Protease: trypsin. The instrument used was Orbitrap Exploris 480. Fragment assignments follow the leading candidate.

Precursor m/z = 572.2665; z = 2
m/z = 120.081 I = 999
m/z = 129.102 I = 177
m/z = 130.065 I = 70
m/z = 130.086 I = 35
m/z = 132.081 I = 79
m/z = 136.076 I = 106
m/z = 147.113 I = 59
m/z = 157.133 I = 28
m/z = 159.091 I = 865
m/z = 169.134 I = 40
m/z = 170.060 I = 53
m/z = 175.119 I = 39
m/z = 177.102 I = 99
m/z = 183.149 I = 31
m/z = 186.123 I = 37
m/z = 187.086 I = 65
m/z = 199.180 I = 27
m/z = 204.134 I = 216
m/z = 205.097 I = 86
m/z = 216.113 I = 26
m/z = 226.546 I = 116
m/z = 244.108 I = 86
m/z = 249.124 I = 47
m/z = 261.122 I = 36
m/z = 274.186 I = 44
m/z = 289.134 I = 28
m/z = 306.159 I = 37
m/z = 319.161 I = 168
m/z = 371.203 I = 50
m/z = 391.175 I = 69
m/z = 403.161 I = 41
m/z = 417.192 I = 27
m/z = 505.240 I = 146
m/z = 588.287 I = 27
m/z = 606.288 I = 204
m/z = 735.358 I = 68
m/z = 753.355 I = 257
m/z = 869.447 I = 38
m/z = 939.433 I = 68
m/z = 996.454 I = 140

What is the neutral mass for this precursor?
M = (m/z − 1.00728) × 2 = 1142.518 Da.

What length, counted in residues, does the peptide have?
Residue count: 9.

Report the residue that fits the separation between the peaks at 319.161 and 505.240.
It works out to 186.079, which fits tryptophan (W) (residue mass 186.079).

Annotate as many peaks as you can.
{"y1": 147.11, "y2": 204.13, "y3": 319.16, "y4": 505.24, "y5": 606.29, "y6": 753.36, "y7": 939.43, "y8": 996.45, "b2": 205.10, "b3": 391.18, "y1-H2O": 129.10, "y1-NH3": 130.09, "y2-H2O": 186.12, "b2-H2O": 187.09, "a2": 177.10, "internal-GW-CO": 216.11, "internal-GW": 244.11, "internal-FT": 249.12, "internal-TWD": 403.16, "immonium F": 120.08, "immonium W": 159.09}

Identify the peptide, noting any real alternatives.
FGWFTWDGK (99%)

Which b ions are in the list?
b2 and b3.

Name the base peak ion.
The annotation at m/z 120.081 is immonium F, which stands for the immonium ion of phenylalanine.

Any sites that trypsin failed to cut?
No.

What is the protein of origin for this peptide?
Carbohydrate ABC transporter substrate-binding protein, CUT1 family (Ferpe_0815, H9UBN8), residues 192 to 200.